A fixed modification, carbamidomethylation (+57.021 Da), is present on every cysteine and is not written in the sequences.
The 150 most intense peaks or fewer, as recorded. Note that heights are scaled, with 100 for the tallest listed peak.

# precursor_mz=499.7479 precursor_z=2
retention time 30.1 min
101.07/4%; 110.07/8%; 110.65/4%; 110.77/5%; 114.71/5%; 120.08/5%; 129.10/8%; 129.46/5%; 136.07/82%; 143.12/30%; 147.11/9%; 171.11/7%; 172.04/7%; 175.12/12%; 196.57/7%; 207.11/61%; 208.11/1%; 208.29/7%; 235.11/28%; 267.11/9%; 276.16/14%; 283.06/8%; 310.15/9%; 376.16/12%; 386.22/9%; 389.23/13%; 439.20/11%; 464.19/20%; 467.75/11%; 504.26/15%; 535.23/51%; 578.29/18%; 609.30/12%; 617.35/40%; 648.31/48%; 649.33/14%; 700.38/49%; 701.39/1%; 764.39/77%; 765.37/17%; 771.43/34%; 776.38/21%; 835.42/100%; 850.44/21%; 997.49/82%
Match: YAM[Oxidation]LDIEK
Posterior probability: 99%
Formula: C44H71N9O15S
Calculated mass: 997.4790 Da
Source protein: Vitellogenin-1 (Yp1, P02843)
Position in protein: 219-226
Fragment ions:
ion	m/z
y(7)	835.42
imm. Y	136.07
y(6)	764.39
a(2)	207.11
y(5)	617.35
y(7)-CH4SO	771.43
b(2)	235.11
y(4)	504.26
y(2)	276.16
internal M[Oxidation]LD	376.16
prec-CH4SO++	467.75
y(1)	147.11
y(1)-H2O	129.10
a(2) isotope	208.11

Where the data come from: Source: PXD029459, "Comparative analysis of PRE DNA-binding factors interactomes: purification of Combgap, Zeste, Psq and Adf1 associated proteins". Sample organism: Drosophila melanogaster. Affinity purification coupled to mass spectrometry was used to identify proteins associated with four Polycomb Response Element DNA-binding factors (Combgap, Psq, Zeste and Adf1) in Drosophila. Nuclear extracts from S2 cells were immunoprecipitated with polyclonal antibodies against each factor or with non-immune rabbit IgG as a control, each in triplicate. The sample: strain: S2 cells; material: nuclear extract; extract: immunoprecipitation eluate. The peptides come from proteins digested with trypsin. Spectra were acquired on Orbitrap Fusion Lumos.